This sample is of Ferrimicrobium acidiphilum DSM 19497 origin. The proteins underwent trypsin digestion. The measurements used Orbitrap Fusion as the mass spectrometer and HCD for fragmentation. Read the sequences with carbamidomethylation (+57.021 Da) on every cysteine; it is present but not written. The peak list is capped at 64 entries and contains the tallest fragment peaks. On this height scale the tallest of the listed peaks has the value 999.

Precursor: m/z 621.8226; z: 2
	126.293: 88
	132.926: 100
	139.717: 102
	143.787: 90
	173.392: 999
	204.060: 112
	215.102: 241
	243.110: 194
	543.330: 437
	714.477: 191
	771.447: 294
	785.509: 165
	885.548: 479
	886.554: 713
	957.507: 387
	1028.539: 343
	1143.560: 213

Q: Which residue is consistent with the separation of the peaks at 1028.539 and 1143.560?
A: For a gap of 115.021, the match is aspartate (D), with residue mass 115.027.

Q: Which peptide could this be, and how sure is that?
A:
#1 VDAGELDPWIK, very high

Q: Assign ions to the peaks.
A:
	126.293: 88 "?"
	132.926: 100 "?"
	139.717: 102 "?"
	143.787: 90 "?"
	173.392: 999 "?"
	204.060: 112 "?"
	215.102: 241 "b2"
	243.110: 194 "?"
	543.330: 437 "y4"
	714.477: 191 "?"
	771.447: 294 "y6"
	785.509: 165 "?"
	885.548: 479 "?"
	886.554: 713 "?"
	957.507: 387 "y8"
	1028.539: 343 "y9"
	1143.560: 213 "y10"

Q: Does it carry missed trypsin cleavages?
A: The peptide contains none.

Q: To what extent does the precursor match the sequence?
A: The m/z calculates to 621.8219, so the error is +1.2 ppm.

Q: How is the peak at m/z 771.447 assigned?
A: It is y6 at m/z 771.447: the last 6 residues (LDPWIK), charge 1+.

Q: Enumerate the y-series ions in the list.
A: y4, y6, y8, y9 and y10.